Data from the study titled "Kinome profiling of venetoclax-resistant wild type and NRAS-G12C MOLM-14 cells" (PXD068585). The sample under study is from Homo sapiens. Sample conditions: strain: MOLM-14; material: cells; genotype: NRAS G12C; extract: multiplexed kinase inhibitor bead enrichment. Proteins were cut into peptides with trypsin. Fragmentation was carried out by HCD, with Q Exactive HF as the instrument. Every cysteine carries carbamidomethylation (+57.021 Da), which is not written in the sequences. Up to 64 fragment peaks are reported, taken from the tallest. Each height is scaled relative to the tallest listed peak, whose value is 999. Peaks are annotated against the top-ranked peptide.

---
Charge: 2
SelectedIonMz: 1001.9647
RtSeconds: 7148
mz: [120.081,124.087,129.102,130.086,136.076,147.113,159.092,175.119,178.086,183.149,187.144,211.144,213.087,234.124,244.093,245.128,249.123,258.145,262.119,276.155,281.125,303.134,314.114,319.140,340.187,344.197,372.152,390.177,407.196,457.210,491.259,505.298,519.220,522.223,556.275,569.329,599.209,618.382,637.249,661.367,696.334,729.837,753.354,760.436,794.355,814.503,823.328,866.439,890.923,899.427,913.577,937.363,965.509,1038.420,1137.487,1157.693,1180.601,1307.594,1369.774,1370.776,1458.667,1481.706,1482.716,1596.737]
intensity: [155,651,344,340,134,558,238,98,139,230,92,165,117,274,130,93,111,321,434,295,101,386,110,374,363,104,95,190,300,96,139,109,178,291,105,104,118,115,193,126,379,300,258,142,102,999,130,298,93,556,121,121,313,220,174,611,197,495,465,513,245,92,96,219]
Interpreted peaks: 147.113 = y1 +K; 276.155 = y2 +E; 407.196 = y3 +M; 522.223 = y4 +D; 637.249 = y5 +D; 823.328 = y6 +W; 937.363 = y7 +N; 1038.420 = y8 +T; 1458.667 = y12; 729.837 = y12++; 794.355 = y13++ +E; 899.427 = y15++ +PI; 303.134 = b2 +[Acetyl]-YP; 965.509 = b8; 1180.601 = b10 +TN; 1481.706 = b12 +WD; 1596.737 = b13 +D; 129.102 = y1-H2O; 130.086 = y1-NH3; 258.145 = y2-H2O; 178.086 = a1; 340.187 = int. PIE; 136.076 = imm. Y; 159.092 = imm. W; 1482.716 = b12 13C
Plausible peptides: {"[Acetyl]-YPIEHGIITNWDDMEK": 0.80}
Precursor neutral mass: 2001.915 Da